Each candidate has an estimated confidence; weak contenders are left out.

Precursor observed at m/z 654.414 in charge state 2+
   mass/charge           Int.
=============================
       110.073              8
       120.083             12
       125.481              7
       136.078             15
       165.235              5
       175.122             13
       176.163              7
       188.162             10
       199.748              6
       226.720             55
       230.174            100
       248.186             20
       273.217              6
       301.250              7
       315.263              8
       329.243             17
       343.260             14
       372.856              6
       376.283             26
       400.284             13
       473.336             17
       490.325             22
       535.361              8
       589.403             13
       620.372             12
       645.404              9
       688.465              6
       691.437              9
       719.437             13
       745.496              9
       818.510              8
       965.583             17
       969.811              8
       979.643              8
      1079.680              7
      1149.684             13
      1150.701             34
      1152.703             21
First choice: (+229.16)-LGYGVVNK(+229.16)
Chance of being right: 0.99
Chemical formula: C55[13C]8H104N12[15N]2O15 | Share of listed intensity explained: 51% | Bond coverage: 7 of 7 | Precursor neutral mass: 1306.813 Da
Marked peaks: 136.078 [imm(Y)], 230.174 [intact tag], 315.263 [a1], 343.260 [b1], 376.283 [y1], 400.284 [b2], 490.325 [y2], 535.361 [a3], 589.403 [y3], 620.372 [b4], 645.404 [prec-18^2], 688.465 [y4], 691.437 [a5], 719.437 [b5], 745.496 [y5], 818.510 [b6], 965.583 [y7]

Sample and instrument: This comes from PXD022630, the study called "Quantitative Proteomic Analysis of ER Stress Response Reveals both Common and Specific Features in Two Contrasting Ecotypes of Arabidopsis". Biological source: Arabidopsis thaliana. Sample conditions: material: whole seedlings. Digestion protease: trypsin. Fragmentation was carried out by HCD, with Q Exactive as the instrument.